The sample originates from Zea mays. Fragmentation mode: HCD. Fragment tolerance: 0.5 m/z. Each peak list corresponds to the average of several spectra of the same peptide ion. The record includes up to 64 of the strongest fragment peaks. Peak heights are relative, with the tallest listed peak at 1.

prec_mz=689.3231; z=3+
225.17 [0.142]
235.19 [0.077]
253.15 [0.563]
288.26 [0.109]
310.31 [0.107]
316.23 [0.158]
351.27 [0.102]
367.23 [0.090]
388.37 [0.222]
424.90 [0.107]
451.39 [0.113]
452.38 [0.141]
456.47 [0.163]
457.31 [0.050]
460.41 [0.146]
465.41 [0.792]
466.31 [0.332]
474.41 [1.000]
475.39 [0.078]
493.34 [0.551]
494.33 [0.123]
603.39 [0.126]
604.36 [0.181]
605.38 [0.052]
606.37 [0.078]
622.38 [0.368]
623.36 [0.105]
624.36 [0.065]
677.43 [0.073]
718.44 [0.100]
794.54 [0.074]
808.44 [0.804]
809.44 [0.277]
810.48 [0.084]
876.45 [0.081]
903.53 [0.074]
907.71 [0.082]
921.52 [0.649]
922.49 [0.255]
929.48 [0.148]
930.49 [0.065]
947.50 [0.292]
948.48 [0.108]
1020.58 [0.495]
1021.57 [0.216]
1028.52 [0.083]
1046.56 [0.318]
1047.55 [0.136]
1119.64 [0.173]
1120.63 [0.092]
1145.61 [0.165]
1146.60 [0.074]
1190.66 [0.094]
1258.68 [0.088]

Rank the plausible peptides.
DHGGVHDGTAVVLWEWC[+57.0215]K [0.99]

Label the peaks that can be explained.
493.34 -> y3; 622.38 -> y4; 808.44 -> y5; 921.52 -> y6; 1020.58 -> y7; 1119.64 -> y8; 1190.66 -> y9; 907.71 -> y16 2+; 253.15 -> b2; 310.31 -> b3; 367.23 -> b4; 603.39 -> b6; 718.44 -> b7; 388.37 -> b8 2+; 876.45 -> b9; 947.50 -> b10; 474.41 -> b10 2+; 1046.56 -> b11; 1145.61 -> b12; 1258.68 -> b13; 604.36 -> y4-H2O; 903.53 -> y6-H2O; 235.19 -> b2-H2O; 929.48 -> b10-H2O; 465.41 -> b10-H2O 2+; 1028.52 -> b11-H2O; 225.17 -> a2; 494.33 -> y3 isotope; 623.36 -> y4 isotope; 809.44 -> y5 isotope; 922.49 -> y6 isotope; 930.49 -> b10-H2O isotope; 948.48 -> b10 isotope; 1021.57 -> y7 isotope; 1047.55 -> b11 isotope; 1120.63 -> y8 isotope; 1146.60 -> b12 isotope

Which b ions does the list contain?
b2, b3, b4, b6, b7, b8, b9, b10, b11, b12 and b13.

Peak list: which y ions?
y3, y4, y5, y6, y7, y8, y9 and y16.